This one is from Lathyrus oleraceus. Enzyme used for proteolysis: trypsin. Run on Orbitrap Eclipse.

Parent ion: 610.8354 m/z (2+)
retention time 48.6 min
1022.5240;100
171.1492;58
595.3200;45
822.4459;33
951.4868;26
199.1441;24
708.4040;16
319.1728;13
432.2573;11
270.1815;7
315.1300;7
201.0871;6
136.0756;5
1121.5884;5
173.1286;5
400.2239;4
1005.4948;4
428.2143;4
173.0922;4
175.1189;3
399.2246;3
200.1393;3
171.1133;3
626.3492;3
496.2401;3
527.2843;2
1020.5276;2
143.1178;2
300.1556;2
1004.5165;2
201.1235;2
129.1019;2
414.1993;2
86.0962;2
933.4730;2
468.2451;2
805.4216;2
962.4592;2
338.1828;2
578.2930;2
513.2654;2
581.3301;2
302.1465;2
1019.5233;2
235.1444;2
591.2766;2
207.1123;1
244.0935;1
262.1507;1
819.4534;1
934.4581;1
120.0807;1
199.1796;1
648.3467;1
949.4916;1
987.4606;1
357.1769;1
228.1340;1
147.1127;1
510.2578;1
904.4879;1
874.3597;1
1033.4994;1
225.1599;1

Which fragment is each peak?
175.1189 -> y1; 262.1507 -> y2; 319.1728 -> y3; 432.2573 -> y4; 595.3200 -> y5; 708.4040 -> y6; 822.4459 -> y7; 951.4868 -> y8; 1022.5240 -> y9; 1121.5884 -> y10; 199.1441 -> b2; 270.1815 -> b3; 399.2246 -> b4; 513.2654 -> b5; 626.3492 -> b6; 302.1465 -> y3-NH3; 578.2930 -> y5-NH3; 805.4216 -> y7-NH3; 933.4730 -> y8-H2O; 934.4581 -> y8-NH3; 1004.5165 -> y9-H2O; 1005.4948 -> y9-NH3; 496.2401 -> b5-NH3; 171.1492 -> a2; 143.1178 -> int. VA-CO; 171.1133 -> int. VA; 173.0922 -> int. AE-CO; 200.1393 -> int. NI-CO; 201.0871 -> int. AE; 228.1340 -> int. NI; 244.0935 -> int. EN; 300.1556 -> int. VAE; 315.1300 -> int. AEN; 357.1769 -> int. ENI; 414.1993 -> int. VAEN; 428.2143 -> int. AENI; 86.0962 -> imm L/I; 136.0756 -> imm Y

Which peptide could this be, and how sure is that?
  VVAENIYIGSR, probability 99%

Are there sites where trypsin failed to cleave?
Missed sites: 0.

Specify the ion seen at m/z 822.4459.
Ion: y7. m/z: 822.4459. Corresponds to the last 7 residues (NIYIGSR), charge 1+.